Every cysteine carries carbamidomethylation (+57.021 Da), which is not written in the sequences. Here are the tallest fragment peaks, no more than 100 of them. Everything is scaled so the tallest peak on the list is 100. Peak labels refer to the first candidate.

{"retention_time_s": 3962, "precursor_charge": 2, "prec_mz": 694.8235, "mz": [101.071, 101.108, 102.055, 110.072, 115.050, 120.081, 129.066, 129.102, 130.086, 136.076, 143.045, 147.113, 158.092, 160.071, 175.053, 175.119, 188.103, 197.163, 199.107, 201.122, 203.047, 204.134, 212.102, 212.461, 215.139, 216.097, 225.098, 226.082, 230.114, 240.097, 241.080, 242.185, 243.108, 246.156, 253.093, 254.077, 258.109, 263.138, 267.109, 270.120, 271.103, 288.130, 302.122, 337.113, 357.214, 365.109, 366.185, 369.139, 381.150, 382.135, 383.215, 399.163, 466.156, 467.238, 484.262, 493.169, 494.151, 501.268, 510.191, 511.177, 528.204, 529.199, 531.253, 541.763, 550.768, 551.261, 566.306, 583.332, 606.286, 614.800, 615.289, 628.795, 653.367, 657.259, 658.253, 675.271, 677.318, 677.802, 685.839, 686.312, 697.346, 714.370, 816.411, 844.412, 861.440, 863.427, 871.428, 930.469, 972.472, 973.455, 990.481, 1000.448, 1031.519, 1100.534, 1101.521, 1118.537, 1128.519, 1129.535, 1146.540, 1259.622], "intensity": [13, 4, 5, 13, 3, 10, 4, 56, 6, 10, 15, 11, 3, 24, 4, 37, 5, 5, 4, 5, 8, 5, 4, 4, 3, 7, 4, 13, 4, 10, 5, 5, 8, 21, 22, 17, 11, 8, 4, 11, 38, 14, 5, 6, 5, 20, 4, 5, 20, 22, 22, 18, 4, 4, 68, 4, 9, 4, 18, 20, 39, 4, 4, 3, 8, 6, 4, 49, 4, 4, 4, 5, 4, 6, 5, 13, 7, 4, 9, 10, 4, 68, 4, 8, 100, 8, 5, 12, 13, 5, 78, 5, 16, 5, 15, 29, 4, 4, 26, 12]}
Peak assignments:
861.44 y7+
990.48 y8+
484.26 y4+
714.37 y6+
583.33 y5+
528.20 b4+
271.10 b2+
175.12 y1+
1118.54 y9+
382.14 b3-NH3+
253.09 b2-H2O+
383.22 y3+
246.16 y2+
381.15 b3-H2O+
511.18 b4-NH3+
510.19 b4-H2O+
399.16 b3+
254.08 b2-NH3+
143.05 b1+
1101.52 y9-NH3+
110.07 immonium H
675.27 b5+
101.07 immonium Q
972.47 y8-H2O+
258.11 int. QE
240.10 int. QE-H2O
120.08 immonium F
686.31 p-NH3++
243.11 a2+
844.41 y7-NH3+
550.77 y9-H2O++
551.26 y9-NH3++
657.26 b5-H2O+
658.25 b5-NH3+
102.06 immonium E
1100.53 y9-H2O+
201.12 int. VT
973.46 y8-NH3+
366.19 y3-NH3+
697.35 y6-NH3+
230.11 int. QE-CO
614.80 y10-H2O++
467.24 y4-NH3+
615.29 y10-NH3++
566.31 y5-NH3+
158.09 y1-NH3+
115.05 a1+
Assignment: [Formyl]-NQQEFMVTHAR
Confidence in the match: likely, 80%
Not ruled out: none
Precursor neutral mass: 1387.632 Da

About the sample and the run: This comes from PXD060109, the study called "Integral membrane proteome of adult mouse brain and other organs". The sample is from Mus musculus. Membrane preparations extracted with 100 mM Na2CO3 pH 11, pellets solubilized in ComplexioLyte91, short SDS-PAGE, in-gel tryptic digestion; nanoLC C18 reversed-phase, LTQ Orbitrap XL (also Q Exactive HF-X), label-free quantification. Sample details: genotype: wild type; material: spleen; extract: integral membrane fraction (carbonate-extracted); time: adult. Proteolysis: trypsin.